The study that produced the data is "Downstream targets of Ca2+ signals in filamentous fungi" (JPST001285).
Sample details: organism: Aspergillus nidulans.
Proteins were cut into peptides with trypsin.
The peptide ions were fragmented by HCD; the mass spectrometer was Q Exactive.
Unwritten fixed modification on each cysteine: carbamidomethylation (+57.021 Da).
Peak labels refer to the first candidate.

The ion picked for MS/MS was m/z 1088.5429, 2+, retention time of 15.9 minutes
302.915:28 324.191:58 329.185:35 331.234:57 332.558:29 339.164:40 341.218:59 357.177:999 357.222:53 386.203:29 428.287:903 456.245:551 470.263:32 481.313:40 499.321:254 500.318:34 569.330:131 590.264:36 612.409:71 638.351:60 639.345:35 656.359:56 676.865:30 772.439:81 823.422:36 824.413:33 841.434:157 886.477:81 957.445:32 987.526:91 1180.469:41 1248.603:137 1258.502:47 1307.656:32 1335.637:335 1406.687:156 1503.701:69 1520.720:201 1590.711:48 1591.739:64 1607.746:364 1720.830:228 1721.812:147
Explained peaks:
y3 331.234
y4 428.287
y5 499.321
y6 612.409
y7 772.439
y8 886.477
y9 987.526
y11 1248.603
y12 1335.637
y13 1406.687
y14 1520.720
y15 1607.746
y16 1720.830
b3 357.177
b4 456.245
b5 569.330
b6 656.359
b8 841.434
y14-NH3 1503.701
y15-NH3 1590.711
b3-H2O 339.164
b6-H2O 638.351
b8-H2O 823.422
b8-NH3 824.413
a3 329.185
int. IQV 341.218
int. LSNA 386.203
Call: DIQVLSNASCTTNCLAPLAK [very strong, 99%]
PTMs: only the fixed ones
Calculated monoisotopic mass: 2175.0664 Da
Precursor error: +2.2 ppm
Neutral mass: 2175.071 Da